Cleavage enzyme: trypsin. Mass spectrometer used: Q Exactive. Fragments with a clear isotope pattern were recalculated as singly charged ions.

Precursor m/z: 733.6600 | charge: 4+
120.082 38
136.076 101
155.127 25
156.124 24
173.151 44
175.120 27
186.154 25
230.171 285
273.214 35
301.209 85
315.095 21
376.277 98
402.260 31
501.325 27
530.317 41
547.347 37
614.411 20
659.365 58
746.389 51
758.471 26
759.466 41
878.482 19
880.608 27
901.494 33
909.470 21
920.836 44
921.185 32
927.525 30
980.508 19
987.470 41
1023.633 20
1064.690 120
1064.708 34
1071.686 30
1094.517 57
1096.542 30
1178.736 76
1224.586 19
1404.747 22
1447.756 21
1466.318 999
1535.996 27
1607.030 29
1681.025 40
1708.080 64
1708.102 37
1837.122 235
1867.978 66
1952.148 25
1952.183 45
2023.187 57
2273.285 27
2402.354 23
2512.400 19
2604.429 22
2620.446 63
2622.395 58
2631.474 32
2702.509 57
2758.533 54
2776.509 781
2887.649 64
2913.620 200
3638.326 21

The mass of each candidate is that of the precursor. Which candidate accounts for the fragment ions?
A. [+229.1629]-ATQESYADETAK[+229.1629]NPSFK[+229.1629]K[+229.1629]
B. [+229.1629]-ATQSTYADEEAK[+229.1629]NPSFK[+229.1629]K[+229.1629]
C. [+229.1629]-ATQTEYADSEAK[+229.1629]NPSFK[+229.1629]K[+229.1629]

A. Matched b and y ion counts: 17 for A, 12 for B and 12 for C.

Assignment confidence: secure
Peak labels: 120.082: Imm-F, 136.076: Imm-Y, 230.171: cleaved tag, 273.214: a1, 301.209: b1, 376.277: y1, 402.260: b2, 530.317: b3, 659.365: b4, 746.389: b5, 880.608: y3, 1064.690: y5, 1178.736: y6, 1466.318: parent++, 1535.996: y7, 1607.030: y8, 1708.080: y9, 1837.122: y10, 1952.148: y11, 2023.187: y12, 2273.285: y14, 2402.354: y15, 2512.400: y16-H2O